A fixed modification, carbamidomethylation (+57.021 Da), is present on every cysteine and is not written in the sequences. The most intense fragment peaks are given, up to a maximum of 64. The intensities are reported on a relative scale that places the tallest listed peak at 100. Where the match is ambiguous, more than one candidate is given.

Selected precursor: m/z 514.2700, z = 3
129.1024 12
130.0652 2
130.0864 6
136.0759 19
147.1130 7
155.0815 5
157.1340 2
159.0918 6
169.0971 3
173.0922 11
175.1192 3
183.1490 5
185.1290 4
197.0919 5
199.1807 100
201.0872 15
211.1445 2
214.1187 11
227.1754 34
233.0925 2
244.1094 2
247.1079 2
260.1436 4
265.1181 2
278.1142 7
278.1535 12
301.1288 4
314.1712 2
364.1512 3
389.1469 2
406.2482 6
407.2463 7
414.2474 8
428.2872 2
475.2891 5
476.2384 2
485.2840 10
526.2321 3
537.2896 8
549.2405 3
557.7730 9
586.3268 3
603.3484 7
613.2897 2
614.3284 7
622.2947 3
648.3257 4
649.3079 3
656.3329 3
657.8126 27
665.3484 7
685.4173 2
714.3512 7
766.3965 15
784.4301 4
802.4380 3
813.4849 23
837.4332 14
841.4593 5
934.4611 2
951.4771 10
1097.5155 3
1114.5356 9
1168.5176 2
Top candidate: LLAEYNATQMKMK (prob. 90%)
PTMs: none
Chemical formula: C67H113N17O20S2
Theoretical neutral mass: 1539.7789 Da
Mass error: +6.0 ppm
Intensity explained: 70%
Bond coverage: 12 of 12
Protein: Cyclic nucleotide-gated channel alpha-3 (CNGA3, Q16281)
Organism: Homo sapiens
Residues whose order the peaks leave open: none
Interpreted peaks:
y1-H2O	129.1024
y1-NH3	130.0864
Imm-Y	136.0759
y1	147.1130
internal-AT-H2O	155.0815
internal-LA-CO	157.1340
internal-AT	173.0922
internal-LA	185.1290
a2	199.1807
internal-AE	201.0872
b2	227.1754
y2-H2O	260.1436
internal-YN	278.1142
y2	278.1535
internal-LAE	314.1712
internal-AEY	364.1512
y3	406.2482
y8^2	476.2384
y4	537.2896
y9^2	557.7730
y10-H2O^2	613.2897
y10^2	622.2947
y5-NH3	648.3257
y11^2	657.8126
y5	665.3484
y12^2	714.3512
y6	766.3965
y7	837.4332
y8	951.4771
y9-NH3	1097.5155
y9	1114.5356

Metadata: Material from Homo sapiens was analysed. The proteins were cleaved with trypsin. Peptides were fragmented with HCD.